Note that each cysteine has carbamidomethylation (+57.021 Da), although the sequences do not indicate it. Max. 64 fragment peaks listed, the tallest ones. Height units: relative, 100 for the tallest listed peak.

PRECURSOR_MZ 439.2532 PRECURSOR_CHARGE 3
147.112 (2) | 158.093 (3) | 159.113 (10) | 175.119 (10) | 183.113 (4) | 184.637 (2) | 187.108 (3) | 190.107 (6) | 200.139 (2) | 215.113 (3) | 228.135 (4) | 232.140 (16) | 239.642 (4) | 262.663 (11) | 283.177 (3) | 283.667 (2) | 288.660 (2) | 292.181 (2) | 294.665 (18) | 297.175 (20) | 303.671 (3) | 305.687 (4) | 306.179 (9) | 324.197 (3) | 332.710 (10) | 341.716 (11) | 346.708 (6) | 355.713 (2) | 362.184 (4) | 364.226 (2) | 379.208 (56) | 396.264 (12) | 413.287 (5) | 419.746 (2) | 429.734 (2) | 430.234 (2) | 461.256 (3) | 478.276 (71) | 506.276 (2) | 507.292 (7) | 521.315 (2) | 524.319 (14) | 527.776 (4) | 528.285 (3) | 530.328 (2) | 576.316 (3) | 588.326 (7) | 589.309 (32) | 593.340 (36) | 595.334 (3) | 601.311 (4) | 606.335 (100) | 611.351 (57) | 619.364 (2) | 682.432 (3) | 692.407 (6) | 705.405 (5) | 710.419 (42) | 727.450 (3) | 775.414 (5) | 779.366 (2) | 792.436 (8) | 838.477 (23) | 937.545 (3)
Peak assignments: y1 +R 175.119 | y2 +G 232.140 | y3 +F 379.208 | y3^2 190.107 | y4 +V 478.276 | y4^2 239.642 | y5 +Q 606.335 | y5^2 303.671 | y6 +V 705.405 | y7 +S 792.436 | b3 +KGP 283.177 | b4 +L 396.264 | b5 +Q 524.319 | b5^2 262.663 | b6 +S 611.351 | b6^2 306.179 | b7 +V 710.419 | b7^2 355.713 | b8 +Q 838.477 | b8^2 419.746 | b9 +V 937.545 | y1-NH3 158.093 | y2-NH3 215.113 | y3-NH3 362.184 | y5-NH3 589.309 | y7-NH3 775.414 | b5-NH3 507.292 | b6-H2O 593.340 | b6-H2O^2 297.175 | b7-H2O 692.407 | b7-H2O^2 346.708 | SV-CO internal 159.113 | SV internal 187.108 | VQ-CO internal 200.139 | VQ internal 228.135
Candidate peptides:
1) KGPLQSVQVFGR [0.99]
PTMs: none | Monoisotopic mass: 1314.7408 Da | Share of listed intensity explained: 84% | Neutral mass: 1314.738 Da | Cleavage: one end was not made by the enzyme | Stretches of unproven order: K1-P3

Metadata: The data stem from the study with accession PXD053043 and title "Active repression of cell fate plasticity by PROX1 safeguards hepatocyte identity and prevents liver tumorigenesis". The sample analysed here came from Mus musculus. The study asks whether lineage-specific repressors such as PROX1 actively suppress alternative cell fates to safeguard hepatocyte identity and prevent liver cancer. For the proteomics part, PROX1 was immunoprecipitated from nuclear lysates of mouse liver and hippocampus, with control IgG pull-downs, to identify PROX1 interaction partners. Experimental condition: strain: C57BL/6N; extract: nuclear lysate immunoprecipitation. The digest was prepared with trypsin. Instrument: Orbitrap Exploris 480; fragmentation: HCD.